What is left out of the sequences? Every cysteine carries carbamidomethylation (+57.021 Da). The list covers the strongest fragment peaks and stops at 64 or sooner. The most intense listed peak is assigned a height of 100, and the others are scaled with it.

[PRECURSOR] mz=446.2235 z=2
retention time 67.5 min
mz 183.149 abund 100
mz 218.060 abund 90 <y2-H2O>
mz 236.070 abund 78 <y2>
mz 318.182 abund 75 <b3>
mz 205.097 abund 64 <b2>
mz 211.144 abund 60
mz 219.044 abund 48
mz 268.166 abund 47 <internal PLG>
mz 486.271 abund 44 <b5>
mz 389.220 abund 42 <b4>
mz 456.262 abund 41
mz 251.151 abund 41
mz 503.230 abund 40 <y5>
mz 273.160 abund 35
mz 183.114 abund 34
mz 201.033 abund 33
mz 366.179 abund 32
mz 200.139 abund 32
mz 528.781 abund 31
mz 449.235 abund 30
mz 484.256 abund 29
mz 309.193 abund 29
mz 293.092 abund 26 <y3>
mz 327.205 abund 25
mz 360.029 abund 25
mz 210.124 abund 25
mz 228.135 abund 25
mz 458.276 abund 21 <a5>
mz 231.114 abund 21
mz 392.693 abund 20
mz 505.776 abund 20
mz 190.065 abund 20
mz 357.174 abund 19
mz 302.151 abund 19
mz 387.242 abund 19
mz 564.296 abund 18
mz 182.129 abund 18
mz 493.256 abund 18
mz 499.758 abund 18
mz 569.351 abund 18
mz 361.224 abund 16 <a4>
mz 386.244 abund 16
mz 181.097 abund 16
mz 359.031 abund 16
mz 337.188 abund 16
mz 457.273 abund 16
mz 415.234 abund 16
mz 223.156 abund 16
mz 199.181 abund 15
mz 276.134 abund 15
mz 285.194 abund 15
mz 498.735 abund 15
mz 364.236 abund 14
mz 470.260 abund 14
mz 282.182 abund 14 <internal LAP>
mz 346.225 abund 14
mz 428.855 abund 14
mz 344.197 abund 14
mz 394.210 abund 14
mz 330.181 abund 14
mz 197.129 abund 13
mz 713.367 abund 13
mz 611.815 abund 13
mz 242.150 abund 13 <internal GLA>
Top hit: FGLAPLGCG
Probability correct: 0.99
Modified residues: only the fixed ones; Backbone bonds with an ion: 6 of 8; Neutral mass: 890.432 Da; Termini: one end was not made by the enzyme; Order not fixed by the main ion series: F1-G2, C8-G9

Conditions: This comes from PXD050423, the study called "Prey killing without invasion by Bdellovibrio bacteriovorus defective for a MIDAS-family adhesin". Sample conditions: organism: Escherichia coli prey with Bdellovibrio bacteriovorus predator; strain: B. bacteriovorus HD100 Δbd0875 on E. coli S17-1; material: empty bdelloplasts enriched by Percoll gradient; genotype: predator deletion of bd0875 (MIDAS adhesin). Cleavage enzyme: trypsin. The spectra come from Q Exactive, and fragmentation was by HCD.